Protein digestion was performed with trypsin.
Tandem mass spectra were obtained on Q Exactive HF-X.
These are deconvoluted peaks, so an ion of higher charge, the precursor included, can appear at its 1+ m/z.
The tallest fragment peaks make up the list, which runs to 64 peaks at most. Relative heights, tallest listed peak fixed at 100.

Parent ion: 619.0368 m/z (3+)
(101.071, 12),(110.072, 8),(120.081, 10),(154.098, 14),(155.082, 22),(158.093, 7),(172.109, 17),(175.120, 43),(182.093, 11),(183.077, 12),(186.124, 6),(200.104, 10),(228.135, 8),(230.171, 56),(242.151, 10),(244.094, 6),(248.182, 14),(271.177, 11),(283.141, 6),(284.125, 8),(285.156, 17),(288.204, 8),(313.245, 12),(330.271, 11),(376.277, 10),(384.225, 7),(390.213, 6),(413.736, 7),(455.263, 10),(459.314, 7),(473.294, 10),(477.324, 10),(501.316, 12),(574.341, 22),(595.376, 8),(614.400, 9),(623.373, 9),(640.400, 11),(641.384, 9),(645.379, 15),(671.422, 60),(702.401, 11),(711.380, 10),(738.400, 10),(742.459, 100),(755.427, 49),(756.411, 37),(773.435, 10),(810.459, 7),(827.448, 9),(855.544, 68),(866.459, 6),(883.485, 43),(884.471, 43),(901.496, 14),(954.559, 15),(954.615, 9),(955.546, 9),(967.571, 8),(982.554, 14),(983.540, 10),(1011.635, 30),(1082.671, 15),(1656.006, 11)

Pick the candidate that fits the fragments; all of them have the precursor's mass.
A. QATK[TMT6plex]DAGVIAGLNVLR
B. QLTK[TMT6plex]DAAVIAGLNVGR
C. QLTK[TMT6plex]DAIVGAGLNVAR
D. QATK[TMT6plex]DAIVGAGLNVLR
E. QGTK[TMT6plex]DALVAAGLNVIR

The answer is QATK[TMT6plex]DAGVIAGLNVLR, option A.

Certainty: near certain, 99%
Ion assignments: 101.071 is a1+, 158.093 is y1-NH3+, 172.109 is a2+, 175.120 is y1+, 182.093 is b2-H2O+, 183.077 is b2-NH3+, 200.104 is b2+, 228.135 is int. LN, 230.171 is intact tag, 242.151 is int. IAG, 244.094 is int. DAG, 271.177 is y2-NH3+, 283.141 is b3-H2O+, 284.125 is b3-NH3+, 285.156 is int. GLN, 288.204 is y2+, 384.225 is int. GLNV, 413.736 is b6-H2O++, 459.314 is int. TK[TMT6plex], 473.294 is int. K[TMT6plex]D, 501.316 is y4+, 574.341 is int. TK[TMT6plex]D, 614.400 is y5+, 640.400 is b4-H2O+, 641.384 is b4-NH3+, 645.379 is int. ATK[TMT6plex]D, 671.422 is y6+, 742.459 is y7+, 755.427 is b5-H2O+, 756.411 is b5-NH3+, 773.435 is b5+, 827.448 is b6-NH3+, 855.544 is y8+, 883.485 is b7-H2O+, 884.471 is b7-NH3+, 901.496 is b7+, 954.615 is y9+, 982.554 is b8-H2O+, 983.540 is b8-NH3+, 1011.635 is y10+, 1082.671 is y11+, 1656.006 is y14+